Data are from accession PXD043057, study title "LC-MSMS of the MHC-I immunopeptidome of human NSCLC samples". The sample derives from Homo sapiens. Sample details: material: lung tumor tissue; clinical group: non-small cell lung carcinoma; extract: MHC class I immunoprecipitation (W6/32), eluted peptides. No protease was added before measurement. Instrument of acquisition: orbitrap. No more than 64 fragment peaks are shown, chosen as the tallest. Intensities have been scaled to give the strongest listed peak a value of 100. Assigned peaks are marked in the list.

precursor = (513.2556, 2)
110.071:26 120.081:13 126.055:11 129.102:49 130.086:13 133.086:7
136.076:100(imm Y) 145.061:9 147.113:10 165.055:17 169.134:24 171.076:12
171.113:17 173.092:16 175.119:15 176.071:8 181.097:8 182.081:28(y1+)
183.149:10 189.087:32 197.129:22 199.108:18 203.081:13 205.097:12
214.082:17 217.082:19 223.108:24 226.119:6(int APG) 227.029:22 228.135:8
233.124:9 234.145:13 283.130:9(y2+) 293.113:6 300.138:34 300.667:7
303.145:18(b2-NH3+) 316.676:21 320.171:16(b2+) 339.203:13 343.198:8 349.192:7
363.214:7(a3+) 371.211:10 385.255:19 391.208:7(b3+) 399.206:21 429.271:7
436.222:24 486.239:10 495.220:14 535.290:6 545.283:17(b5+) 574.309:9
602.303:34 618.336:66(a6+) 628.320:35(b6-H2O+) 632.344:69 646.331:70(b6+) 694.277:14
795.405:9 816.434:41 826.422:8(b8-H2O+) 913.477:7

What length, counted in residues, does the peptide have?
Length: 9 residues.

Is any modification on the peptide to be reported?
No, nothing to report.

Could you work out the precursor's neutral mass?
1024.497 Da [(m/z − 1.00728) × 2].

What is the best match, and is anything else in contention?
YRAPGTPTY, secure, 99%
Likely co-fragmented peptide: GSSYPVCVSK (2+, m/z 513.75): b2+ 145.061, y1+ 147.113, y2+ 234.145, y4+ 436.222, y5+ 535.290, y6+ 632.344, y7+ 795.405